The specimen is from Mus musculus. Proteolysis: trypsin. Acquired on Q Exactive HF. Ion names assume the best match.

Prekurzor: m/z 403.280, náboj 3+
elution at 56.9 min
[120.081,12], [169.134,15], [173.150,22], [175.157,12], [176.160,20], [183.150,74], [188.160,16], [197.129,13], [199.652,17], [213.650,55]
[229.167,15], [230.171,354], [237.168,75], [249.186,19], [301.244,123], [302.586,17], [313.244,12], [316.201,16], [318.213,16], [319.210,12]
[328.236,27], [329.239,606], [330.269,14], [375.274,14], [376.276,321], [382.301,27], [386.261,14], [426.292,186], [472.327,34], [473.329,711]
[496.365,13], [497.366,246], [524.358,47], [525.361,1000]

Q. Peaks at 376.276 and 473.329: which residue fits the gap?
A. Between the peaks lies a gap of 97.053, matching proline (P), for which the residue mass is 97.053.

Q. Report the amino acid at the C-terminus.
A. That is lysine (K).

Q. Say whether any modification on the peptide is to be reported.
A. Yes (a TMT 6/10/11-plex tag on the N-terminus and a TMT 6/10/11-plex tag on K7).

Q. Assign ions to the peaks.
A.
  169.134 int. PV-CO
  197.129 int. PV
  230.171 cleaved tag
  237.168 y2²⁺
  301.244 a1
  329.239 b1
  376.276 y1
  426.292 b2
  473.329 y2
  497.366 a3
  525.361 b3

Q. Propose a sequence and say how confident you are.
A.
1. [+229.1629]-VPVPIPK[+229.1629] | 0.90